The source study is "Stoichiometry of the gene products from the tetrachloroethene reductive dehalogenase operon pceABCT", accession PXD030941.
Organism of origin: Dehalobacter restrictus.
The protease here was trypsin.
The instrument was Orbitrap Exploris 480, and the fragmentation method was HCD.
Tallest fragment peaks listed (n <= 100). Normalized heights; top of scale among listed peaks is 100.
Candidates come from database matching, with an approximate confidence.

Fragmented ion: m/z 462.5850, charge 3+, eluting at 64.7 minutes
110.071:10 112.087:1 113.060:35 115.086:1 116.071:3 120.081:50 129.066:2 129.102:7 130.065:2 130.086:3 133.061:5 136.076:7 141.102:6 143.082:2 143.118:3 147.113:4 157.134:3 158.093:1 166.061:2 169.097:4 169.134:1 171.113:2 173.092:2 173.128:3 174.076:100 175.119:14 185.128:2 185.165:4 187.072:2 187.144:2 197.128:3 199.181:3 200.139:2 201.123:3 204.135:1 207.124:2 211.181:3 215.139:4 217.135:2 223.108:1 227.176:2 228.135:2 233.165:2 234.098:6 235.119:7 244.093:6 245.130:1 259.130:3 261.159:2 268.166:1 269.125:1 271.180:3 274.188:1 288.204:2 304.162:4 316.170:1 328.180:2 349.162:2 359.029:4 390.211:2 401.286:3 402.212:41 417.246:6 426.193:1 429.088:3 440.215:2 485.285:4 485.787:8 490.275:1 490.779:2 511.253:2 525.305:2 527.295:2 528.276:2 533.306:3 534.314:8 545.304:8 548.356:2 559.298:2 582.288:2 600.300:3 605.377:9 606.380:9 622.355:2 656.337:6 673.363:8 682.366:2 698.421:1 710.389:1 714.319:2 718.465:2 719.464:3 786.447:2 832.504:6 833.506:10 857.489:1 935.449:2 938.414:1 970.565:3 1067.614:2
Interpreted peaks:
- imm R-17, 112.087
- y1-17, 158.093
- y1, 175.119
- b2, 244.093
- y2, 304.162
- y5-18^2, 328.180
- y3, 417.246
- b4-18, 440.215
- b5-18, 511.253
- y4-18, 527.295
- y4-17, 528.276
- y4, 545.304
- b6-18, 582.288
- b6, 600.300
- y5-17, 656.337
- y5, 673.363
- y6, 786.447
- y7, 857.489
Candidate: DQLTAAIQQIER (90%)
Modified residues: none
Theoretical neutral mass: 1384.7310 Da
Bonds covered: 8 of 11
Source protein: Riboflavin biosynthesis protein RibBA (ribBA, A0A857DHS9)
Organism: Dehalobacter restrictus
Further peaks fit a co-eluting peptide: FPAPHNLGFLLR, charge 3, m/z 461.26; its peaks: b2 245.130, y2 288.204, y3 401.286, y4 548.356, y5 605.377, y6 718.465, y7 832.504